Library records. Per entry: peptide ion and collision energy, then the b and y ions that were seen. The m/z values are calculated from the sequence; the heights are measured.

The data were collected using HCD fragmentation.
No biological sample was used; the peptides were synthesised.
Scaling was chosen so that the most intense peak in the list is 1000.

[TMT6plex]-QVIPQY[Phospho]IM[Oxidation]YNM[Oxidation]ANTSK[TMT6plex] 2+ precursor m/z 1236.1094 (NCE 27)
(358.229 100) b1
(376.276 60) y1
(457.297 290) b2
(463.308 50) y2
(564.355 40) y3
(570.381 1000) b3
(678.398 30) y4
(749.435 30) y5
(795.493 30) b5
(896.471 20) y6
(951.422 80) y13^2
(1007.964 20) y14^2
(1010.514 40) y7
(1038.522 20) b6
(1151.606 30) b7
(1173.577 30) y8
(1298.642 10) b8
(1320.613 20) y9
(1433.697 20) y10
(1575.748 10) b10
(1676.726 10) y11
(1901.838 150) y13

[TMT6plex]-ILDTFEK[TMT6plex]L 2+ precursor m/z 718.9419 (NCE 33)
(343.254 833) b1
(456.338 333) b2
(489.360 333) y2
(571.365 1000) b3
(653.395 500) b7^2
(765.471 167) y4
(866.518 667) y5
(948.524 167) b6
(981.545 333) y6
(1094.630 667) y7

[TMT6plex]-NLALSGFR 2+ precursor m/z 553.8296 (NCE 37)
(175.119 920) y1
(322.187 60) y2
(344.213 640) b1
(379.209 100) y3
(457.297 540) b2
(466.241 160) y4
(528.334 1000) b3
(579.325 180) y5
(641.418 580) b4
(650.362 380) y6
(728.450 360) b5
(763.446 330) y7
(785.472 620) b6
(932.540 280) b7

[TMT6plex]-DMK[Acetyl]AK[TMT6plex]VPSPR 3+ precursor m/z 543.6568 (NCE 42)
(175.119 390) y1
(272.172 200) y2
(323.675 70) b3^2
(345.197 440) b1
(359.204 60) y3
(456.257 470) y4
(456.795 30) y6^2
(476.238 120) b2
(492.314 80) y7^2
(537.823 1000) b5^2
(555.325 140) y5
(577.366 90) y8^2
(587.357 470) b6^2
(635.883 20) b7^2
(642.887 330) y9^2
(646.343 220) b3
(679.399 140) b8^2
(717.380 130) b4
(912.583 30) y6
(983.620 40) y7
(1153.725 10) y8

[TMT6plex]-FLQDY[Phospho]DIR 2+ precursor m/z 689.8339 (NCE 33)
(175.119 160) y1
(288.203 1000) y2
(377.239 120) b1
(490.323 80) b2
(618.381 50) b3
(646.260 110) y4
(733.408 140) b4
(761.287 20) y5
(976.438 20) b5
(1002.429 50) y7
(1091.465 380) b6
(1204.549 40) b7

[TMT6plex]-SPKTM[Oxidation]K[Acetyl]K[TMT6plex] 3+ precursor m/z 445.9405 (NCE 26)
(271.679 220) b3^2
(273.694 80) y2^2
(322.202 250) b4^2
(347.212 230) y3^2
(376.276 850) y1
(395.720 260) b5^2
(397.736 640) y4^2
(480.773 210) b6^2
(510.310 100) y6^2
(542.350 360) b3
(546.381 1000) y2
(643.398 100) b4
(693.417 140) y3
(794.464 80) y4

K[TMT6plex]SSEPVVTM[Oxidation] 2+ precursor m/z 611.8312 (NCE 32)
(166.053 480) y1
(267.101 970) y2
(331.190 20) b4^2
(366.169 180) y3
(379.716 190) b5^2
(429.250 120) b6^2
(445.297 80) b2
(478.784 60) b7^2
(529.308 40) b8^2
(532.329 80) b3
(562.291 120) y5
(661.372 880) b4
(758.425 110) b5
(857.493 1000) b6
(956.561 840) b7
(1057.609 100) b8